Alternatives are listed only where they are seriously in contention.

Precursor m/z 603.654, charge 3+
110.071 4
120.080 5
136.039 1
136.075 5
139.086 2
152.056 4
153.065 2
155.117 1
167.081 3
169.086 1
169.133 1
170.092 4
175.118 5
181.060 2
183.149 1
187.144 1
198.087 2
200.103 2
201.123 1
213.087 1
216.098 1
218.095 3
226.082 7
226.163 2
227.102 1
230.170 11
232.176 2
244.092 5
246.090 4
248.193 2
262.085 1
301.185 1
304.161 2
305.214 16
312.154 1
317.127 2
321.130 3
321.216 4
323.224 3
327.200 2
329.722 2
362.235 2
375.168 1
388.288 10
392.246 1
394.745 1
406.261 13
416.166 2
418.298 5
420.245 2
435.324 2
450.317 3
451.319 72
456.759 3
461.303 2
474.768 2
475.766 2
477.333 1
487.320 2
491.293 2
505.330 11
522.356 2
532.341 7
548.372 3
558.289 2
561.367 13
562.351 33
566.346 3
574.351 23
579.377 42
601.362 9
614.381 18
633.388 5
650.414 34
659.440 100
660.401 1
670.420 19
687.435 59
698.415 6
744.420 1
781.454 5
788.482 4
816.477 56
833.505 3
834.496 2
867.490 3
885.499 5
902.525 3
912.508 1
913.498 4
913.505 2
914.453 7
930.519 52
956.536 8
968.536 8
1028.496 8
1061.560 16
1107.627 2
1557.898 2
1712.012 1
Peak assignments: y1 451.319, y1(2+) 226.163, y2 579.377, y3 650.414, y4 781.454, b1 406.261, b2 505.330, b5 914.453, b6 1028.496, y2-H2O 561.367, y2-NH3 562.351, y3-NH3 633.388, b2-H2O 487.320, b3-H3PO4 574.351, b4-H3PO4 687.435, b5-H3PO4 816.477, b6-H3PO4 930.519, b7-H3PO4 1061.560, a2 477.333, internal-AQ 200.103, internal-EN-CO 216.098, internal-NM-CO 218.095, internal-EN-H2O 226.082, internal-EN 244.092, internal-NM 246.090, internal-NMA 317.127, intact tag 305.214
Sequence: (+304.21)-TVS(+79.97)LENMAQK(+304.21) (very strong, 99%)
PTMs: a TMTpro tag on the N-terminus, phosphorylation on S3 and a TMTpro tag on K10
Elemental formula: C62[13C]14H132N15[15N]4O26PS
Share of listed intensity explained: 59%
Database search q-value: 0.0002
Protein match: Dystonin (Dst, Q91ZU6)
Species: Mus musculus
Precursor neutral mass: 1807.940 Da
Residues the ladder does not order: S3-E5

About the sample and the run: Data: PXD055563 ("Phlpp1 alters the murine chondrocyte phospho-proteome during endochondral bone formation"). Sample organism: Mus musculus. Recorded for this sample: material: chondrocytes; extract: phosphopeptide enriched (Fe-NTA); fraction: 11. Peptides were generated by digestion with trypsin. Spectrometer: Orbitrap Fusion Lumos.